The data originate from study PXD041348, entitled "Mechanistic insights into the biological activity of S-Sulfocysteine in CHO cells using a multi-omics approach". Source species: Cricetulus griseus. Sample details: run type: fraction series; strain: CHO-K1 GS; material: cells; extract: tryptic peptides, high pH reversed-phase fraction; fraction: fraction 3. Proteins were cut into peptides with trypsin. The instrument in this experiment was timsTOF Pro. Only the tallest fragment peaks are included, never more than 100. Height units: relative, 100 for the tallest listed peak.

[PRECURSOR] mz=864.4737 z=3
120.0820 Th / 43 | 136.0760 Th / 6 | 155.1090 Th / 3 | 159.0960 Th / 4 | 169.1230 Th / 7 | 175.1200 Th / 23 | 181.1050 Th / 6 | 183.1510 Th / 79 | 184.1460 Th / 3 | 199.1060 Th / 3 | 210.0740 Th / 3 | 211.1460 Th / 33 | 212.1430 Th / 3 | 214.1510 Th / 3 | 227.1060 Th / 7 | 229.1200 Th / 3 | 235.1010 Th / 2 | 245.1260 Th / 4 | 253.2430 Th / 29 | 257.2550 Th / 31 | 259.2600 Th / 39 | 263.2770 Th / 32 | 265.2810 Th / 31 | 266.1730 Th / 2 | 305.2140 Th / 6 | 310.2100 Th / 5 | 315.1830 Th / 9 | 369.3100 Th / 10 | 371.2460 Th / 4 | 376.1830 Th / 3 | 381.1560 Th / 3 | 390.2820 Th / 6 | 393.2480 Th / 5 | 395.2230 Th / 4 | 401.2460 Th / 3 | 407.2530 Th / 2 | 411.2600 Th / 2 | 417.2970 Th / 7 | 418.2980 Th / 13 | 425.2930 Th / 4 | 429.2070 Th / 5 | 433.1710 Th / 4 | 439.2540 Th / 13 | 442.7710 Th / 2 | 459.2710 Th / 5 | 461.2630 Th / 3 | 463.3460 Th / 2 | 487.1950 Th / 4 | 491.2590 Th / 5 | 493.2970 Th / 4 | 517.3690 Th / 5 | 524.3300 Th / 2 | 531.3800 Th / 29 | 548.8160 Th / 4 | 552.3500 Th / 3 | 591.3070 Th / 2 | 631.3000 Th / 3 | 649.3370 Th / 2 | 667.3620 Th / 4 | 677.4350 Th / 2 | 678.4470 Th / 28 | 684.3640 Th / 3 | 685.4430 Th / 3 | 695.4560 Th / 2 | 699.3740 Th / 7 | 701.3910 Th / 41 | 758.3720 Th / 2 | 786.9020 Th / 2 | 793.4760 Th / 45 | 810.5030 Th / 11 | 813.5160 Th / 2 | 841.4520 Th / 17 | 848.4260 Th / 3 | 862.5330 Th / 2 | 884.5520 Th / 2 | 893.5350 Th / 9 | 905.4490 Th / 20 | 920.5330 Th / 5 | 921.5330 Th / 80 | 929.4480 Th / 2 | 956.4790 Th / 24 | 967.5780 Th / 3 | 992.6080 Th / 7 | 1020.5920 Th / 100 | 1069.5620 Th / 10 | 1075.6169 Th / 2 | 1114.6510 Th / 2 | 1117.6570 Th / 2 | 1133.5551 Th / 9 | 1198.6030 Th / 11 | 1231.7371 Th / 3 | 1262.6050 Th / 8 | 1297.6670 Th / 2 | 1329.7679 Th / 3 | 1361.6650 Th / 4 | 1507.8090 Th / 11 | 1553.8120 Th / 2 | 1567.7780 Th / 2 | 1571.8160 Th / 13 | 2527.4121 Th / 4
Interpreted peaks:
175.1200	y1
491.2590	y4
701.3910	y6
848.4260	y7
905.4490	y8
1133.5551	y10
1262.6050	y11
1361.6650	y12
1571.8160	y14
418.2980	b1
531.3800	b2
678.4470	b3
793.4760	b4
921.5330	b5
1020.5920	b6
1117.6570	b7
245.1260	y2-17
684.3640	y6-17
841.4520	y8-64
956.4790	y9-64
1069.5620	y10-64
1198.6030	y11-64
1297.6670	y12-64
1507.8090	y14-64
1553.8120	y14-18
893.5350	a5
992.6080	a6
310.2100	int(VPL)
376.1830	int(LFD)
433.1710	int(IDGM(+15.99))
439.2540	int(PLVE)
667.3620	int(PLVEID)
120.0820	immonium F
305.2140	whole tag
Call: (+304.21)-LLFDQVPLVEIDGM(+15.99)PLTQSR
Confidence: very high, 99%
Runners-up: -
Modified residues: a TMTpro tag on the N-terminus and oxidation on M14
Elemental formula: C110[13C]7H192N26[15N]2O35S
Calculated mass: 2590.4001 Da
Intensity explained: 55%
Bond coverage: 15 of 19
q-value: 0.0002
Observed mass: 2590.399 Da
Order taken from the database: I11-D12, P15-L16, T17-S19